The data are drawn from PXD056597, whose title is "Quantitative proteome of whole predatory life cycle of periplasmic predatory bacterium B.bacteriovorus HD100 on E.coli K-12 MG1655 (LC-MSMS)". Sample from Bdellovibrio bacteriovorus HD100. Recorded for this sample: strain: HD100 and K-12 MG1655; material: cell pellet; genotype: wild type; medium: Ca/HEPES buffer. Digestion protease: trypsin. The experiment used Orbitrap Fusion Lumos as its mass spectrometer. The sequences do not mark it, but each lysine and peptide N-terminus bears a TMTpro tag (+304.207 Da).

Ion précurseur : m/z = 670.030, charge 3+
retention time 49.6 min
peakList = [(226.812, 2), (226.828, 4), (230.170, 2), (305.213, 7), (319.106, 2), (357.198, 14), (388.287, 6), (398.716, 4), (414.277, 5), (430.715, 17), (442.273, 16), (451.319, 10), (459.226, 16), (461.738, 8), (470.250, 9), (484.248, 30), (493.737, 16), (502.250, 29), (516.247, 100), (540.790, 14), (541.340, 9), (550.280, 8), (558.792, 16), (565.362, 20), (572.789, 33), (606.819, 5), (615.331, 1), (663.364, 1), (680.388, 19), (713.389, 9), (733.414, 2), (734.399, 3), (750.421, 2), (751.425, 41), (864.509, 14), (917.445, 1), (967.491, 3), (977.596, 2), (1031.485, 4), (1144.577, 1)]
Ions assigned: {"b7^2+": 516.247, "y4": 751.425, "b8^2+": 572.789, "y2": 565.362, "y3": 680.388, "b5^2+": 430.715, "b6^2+": 459.226, "b1": 442.273, "b4^2+": 357.198, "y5": 864.509, "y1": 451.319, "b4": 713.389, "b2": 541.340, "whole tag": 305.213, "a1": 414.277, "b7": 1031.485, "b7-CH4SO": 967.491, "y4-NH3": 734.399, "y4-H2O": 733.414, "y6": 977.596, "int(M[+15.9949]GN)": 319.106, "b8": 1144.577, "b6": 917.445, "y3-NH3": 663.364}
Best hit: HVGDM[+15.9949]GNLIADNK
ID confidence: very strong
Modifications: oxidation on M5
Chemical formula: C73[13C]14H144N20[15N]4O27S
Monoisotopic mass: 2007.0705 Da
Explained intensity: 69%
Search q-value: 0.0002
Protein match: Superoxide dismutase [Cu-Zn] (sodC, Q6MR06)
Measured neutral mass: 2007.068 Da
Stretches of unproven order: G3-D4